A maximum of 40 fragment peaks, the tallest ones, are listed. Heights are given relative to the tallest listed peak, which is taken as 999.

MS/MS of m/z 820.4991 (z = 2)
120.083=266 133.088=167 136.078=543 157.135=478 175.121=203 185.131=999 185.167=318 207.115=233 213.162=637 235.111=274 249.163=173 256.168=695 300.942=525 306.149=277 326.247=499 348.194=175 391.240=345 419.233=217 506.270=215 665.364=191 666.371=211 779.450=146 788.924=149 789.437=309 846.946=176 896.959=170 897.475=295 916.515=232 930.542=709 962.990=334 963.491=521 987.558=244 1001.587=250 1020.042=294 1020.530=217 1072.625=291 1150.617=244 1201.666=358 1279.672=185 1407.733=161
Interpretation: LVLLEAAPTILN[Deamidated]MLK
Confidence: 98%
Formula: C76H134N16O21S; Error: +12.6 ppm; Matched intensity: 28%; Bonds covered: 8 of 14; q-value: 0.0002; Measured neutral mass: 1638.984 Da; Residues whose order the peaks leave open: L1-V2, P8-L11, M13-K15
Interpreted peaks:
a2	185.167
b2	213.162
b3	326.247
y3	391.240
y4	506.270
y8	930.542
y9	1001.587
y10	1072.625
y11	1201.666

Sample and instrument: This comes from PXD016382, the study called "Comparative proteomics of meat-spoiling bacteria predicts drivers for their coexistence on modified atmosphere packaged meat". Sample details: material: bacterial cells; medium: meat simulation medium; time: exponential growth phase. The protease here was trypsin. Run on Q Exactive HF-X, fragmented with HCD.